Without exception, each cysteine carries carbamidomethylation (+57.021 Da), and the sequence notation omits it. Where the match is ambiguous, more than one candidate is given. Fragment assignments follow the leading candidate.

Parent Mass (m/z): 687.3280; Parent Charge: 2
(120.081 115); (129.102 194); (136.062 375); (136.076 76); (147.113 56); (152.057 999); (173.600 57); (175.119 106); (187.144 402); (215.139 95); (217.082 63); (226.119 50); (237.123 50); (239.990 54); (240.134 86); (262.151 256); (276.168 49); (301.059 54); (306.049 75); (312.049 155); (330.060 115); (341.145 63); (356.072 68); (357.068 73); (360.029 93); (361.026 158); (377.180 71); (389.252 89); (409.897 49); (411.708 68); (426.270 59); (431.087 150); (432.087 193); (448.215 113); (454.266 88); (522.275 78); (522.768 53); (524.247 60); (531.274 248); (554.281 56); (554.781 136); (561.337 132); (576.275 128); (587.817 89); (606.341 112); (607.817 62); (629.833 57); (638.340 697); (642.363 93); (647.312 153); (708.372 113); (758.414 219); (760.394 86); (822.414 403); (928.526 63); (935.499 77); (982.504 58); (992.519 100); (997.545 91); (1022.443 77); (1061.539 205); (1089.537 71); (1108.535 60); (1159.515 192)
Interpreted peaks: 175.119 = y1 +R | 276.168 = y2 +T | 389.252 = y3 +L | 561.337 = y5 +TA | 708.372 = y6 +M(ox) | 822.414 = y7 +N | 411.708 = y7²⁺ | 935.499 = y8 +L | 992.519 = y9 +G | 1159.515 = y10 +S(ph) | 215.139 = b2 +TI | 758.414 = y7-CH4SO | 928.526 = y9-CH4SO | 1061.539 = y10-H3PO4 | 531.274 = y10-H3PO4²⁺ | 587.817 = y11-H3PO4²⁺ | 454.266 = b5-H3PO4 | 187.144 = a2 | 638.340 = parent-H3PO4²⁺
Call: TIS(ph)GLNM(ox)TALTR
Est. probability: 0.99
Mods: phosphorylation on S3 and oxidation on M7
Elemental formula: C53H97N16O22PS
Explained intensity: 39%
Cleavages seen: 9 of 11
Precursor neutral mass: 1372.641 Da
Order not fixed by the main ion series: T1-I2, T8-A9

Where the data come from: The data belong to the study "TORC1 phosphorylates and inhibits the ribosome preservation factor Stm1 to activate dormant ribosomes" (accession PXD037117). Species in the dataset: Saccharomyces cerevisiae and Homo sapiens. The sample: extract: phosphopeptides (Fe(III)-IMAC enrichment). Source instrument: Orbitrap Fusion Lumos.